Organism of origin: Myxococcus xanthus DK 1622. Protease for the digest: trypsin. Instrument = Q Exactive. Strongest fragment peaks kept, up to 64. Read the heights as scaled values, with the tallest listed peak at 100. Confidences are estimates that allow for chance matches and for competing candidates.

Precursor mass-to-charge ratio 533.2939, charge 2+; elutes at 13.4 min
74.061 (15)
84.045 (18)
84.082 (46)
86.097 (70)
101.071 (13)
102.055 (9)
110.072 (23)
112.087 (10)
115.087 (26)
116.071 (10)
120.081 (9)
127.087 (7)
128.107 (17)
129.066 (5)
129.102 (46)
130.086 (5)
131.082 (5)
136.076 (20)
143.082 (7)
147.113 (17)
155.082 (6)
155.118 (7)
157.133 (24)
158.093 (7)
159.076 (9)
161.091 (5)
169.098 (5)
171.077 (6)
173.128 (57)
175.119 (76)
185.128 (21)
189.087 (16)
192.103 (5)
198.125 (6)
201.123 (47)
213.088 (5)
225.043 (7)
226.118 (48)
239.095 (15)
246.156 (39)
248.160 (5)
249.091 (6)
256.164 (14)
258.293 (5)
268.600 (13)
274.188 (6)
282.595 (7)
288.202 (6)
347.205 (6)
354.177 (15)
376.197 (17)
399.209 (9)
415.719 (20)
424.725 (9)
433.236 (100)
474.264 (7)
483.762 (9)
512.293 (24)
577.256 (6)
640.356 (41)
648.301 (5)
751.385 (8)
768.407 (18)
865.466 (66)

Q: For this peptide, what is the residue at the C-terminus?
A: That is arginine (R).

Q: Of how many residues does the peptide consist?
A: 9 residues long.

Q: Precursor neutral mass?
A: The value is 1064.573 Da, the product of (m/z − 1.00728) and 2.

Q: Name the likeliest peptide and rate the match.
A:
* VTPQQLSHR - 99%

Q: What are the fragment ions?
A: immonium T 74.061 | immonium Q-NH3 84.045 | immonium L/I 86.097 | immonium Q 101.071 | immonium H 110.072 | immonium R-NH3 112.087 | y1-NH3 158.093 | a2 173.128 | y1 175.119 | PQ-CO internal 198.125 | b2 201.123 | PQ internal 226.118 | PQQ internal 354.177 | y6-NH3 2+ 376.197 | y3 399.209 | y7-NH3 2+ 424.725 | y7 2+ 433.236 | y8 2+ 483.762 | y4 512.293 | y5 640.356 | y6-NH3 751.385 | y6 768.407 | y7 865.466

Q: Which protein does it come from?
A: GTP pyrophosphokinase (relA, O52177), residues 554 to 562; number of other genes with the same peptide: 2.

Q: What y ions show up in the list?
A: y1, y3, y4, y5, y6, y7 and y8.

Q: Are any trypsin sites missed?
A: Missed cleavages: none.